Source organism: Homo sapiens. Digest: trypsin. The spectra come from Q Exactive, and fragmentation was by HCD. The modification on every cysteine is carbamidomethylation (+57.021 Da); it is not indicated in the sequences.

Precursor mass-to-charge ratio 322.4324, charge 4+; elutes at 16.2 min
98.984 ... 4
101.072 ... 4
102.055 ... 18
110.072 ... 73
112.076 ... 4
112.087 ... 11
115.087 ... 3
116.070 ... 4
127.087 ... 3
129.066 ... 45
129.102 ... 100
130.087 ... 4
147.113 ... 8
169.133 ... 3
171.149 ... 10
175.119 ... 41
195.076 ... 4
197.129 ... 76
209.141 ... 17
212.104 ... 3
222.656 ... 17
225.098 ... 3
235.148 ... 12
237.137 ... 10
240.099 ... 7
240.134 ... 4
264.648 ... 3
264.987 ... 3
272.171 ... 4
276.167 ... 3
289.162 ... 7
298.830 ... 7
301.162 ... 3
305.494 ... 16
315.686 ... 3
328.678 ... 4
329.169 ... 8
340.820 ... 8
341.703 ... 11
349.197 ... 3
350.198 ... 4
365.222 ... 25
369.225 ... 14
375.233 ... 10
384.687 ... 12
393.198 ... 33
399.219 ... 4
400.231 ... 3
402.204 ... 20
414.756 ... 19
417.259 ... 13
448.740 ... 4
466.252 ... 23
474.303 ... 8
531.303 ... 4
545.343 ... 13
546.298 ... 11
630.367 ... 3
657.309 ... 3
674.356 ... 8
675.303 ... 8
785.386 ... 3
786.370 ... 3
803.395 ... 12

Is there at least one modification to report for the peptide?
Modifications to report: none.

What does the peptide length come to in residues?
10 residues in total.

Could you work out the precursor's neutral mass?
It is 1285.700 Da, since (m/z − 1.00728) × 4 gives that value.

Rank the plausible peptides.
EILKEQENRK (confidence 0.99)

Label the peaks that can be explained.
- Q immonium, 101.07
- a1+, 102.06
- R-NH3 immonium, 112.09
- y1-H2O+, 129.10
- y1-NH3+, 130.09
- y1+, 147.11
- y4-H2O++, 264.65
- y5-H2O++, 328.68
- y5-NH3++, 329.17
- y6-H2O++, 393.20
- y3-NH3+, 400.23
- y6++, 402.20
- y3+, 417.26
- y7++, 466.25
- y4+, 546.30
- y5+, 674.36
- y6-H2O+, 785.39
- y6-NH3+, 786.37
- y6+, 803.40